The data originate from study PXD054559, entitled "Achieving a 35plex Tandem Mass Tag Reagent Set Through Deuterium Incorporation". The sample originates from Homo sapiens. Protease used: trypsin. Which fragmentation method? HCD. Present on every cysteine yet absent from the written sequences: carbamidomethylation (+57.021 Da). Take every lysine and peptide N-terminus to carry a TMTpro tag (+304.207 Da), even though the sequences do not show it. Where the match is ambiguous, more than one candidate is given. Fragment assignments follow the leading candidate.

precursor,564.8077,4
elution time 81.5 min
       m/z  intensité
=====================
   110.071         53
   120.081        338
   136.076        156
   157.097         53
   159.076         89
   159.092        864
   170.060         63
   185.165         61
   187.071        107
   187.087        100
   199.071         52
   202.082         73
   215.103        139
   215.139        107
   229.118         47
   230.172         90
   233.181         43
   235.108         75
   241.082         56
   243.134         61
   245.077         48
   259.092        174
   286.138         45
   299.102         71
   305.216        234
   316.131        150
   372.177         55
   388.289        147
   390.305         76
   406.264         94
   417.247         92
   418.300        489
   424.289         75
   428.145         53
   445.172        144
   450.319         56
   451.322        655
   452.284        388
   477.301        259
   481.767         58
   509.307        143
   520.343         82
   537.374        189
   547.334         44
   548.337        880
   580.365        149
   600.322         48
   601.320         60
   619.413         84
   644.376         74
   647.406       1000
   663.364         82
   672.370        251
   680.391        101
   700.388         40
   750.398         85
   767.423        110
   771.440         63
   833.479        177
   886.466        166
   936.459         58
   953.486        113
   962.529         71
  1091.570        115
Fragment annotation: 451.32 -> y1 +K, 680.39 -> y3 +ND, 767.42 -> y4 +S, 953.49 -> y6 +GE, 406.26 -> b1 +T, 477.30 -> b2 +A, 548.34 -> b3 +A, 647.41 -> b4 +V, 833.48 -> b5 +W, 962.53 -> b6 +E, 1091.57 -> b7 +E, 663.36 -> y3-NH3, 750.40 -> y4-NH3, 936.46 -> y6-NH3, 520.34 -> a3, 619.41 -> a4, 157.10 -> VG internal, 159.08 -> GE-CO internal, 187.07 -> GE internal, 202.08 -> SN internal, 215.14 -> EI-CO internal, 241.08 -> EE-H2O internal, 243.13 -> EI internal, 259.09 -> EE internal, 286.14 -> VGE internal, 316.13 -> WE internal, 372.18 -> EEI internal, 445.17 -> WEE internal, 159.09 -> immonium W, 305.22 -> cleaved tag
Ranking:
- TAAVWEEIVGESNDK: 99%
Modifications: only the fixed ones
Molecular formula: C87[13C]14H160N20[15N]4O33
Precursor mass error: +3.8 ppm
Protein: Nucleoporin SEH1 (SEH1L, Q96EE3)
Measured neutral mass: 2255.202 Da